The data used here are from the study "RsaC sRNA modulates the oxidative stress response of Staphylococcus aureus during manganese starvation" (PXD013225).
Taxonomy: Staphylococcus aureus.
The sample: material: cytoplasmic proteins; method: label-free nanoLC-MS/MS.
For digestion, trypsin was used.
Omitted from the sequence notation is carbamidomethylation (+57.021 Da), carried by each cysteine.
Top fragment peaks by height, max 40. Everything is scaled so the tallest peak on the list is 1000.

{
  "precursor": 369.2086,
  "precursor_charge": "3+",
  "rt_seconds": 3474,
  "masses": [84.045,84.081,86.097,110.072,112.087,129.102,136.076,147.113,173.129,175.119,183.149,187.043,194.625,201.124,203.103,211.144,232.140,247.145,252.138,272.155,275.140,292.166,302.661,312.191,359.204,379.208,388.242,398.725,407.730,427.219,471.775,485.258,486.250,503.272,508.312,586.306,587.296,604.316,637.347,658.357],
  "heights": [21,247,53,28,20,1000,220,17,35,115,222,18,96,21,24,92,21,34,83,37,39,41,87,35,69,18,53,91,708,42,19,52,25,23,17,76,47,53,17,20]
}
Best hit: YKPITN(deam)GRR
How sure: 99%
PTMs: deamidation on N6 | Formula: C48H80N16O14 | Monoisotopic mass: 1104.6040 Da | Mass error: -0.0 ppm | Share of listed intensity explained: 67% | Cleavages seen: 7 of 8 | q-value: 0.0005 | Protein: Large ribosomal subunit protein uL2 (rplB, P60431) | Residues: 6-14 | Organism: Staphylococcus aureus | Measured neutral mass: 1104.604 Da | Stretches of unproven order: G7-R8
Peak annotations: 84.081 imm K-NH3; 86.097 imm L/I; 112.087 imm R-NH3; 136.076 imm Y; 175.119 y1; 183.149 internal PI-CO; 194.625 y3^2; 211.144 internal PI; 252.138 y4^2; 272.155 y7^3; 275.140 b2-NH3; 292.166 b2; 302.661 y5^2; 312.191 internal PIT; 359.204 y6^2; 388.242 y3; 398.725 y7-H2O^2; 407.730 y7^2; 427.219 internal PITN(deam); 471.775 y8^2; 485.258 y4-H2O; 503.272 y4; 586.306 y5-H2O; 587.296 y5-NH3; 604.316 y5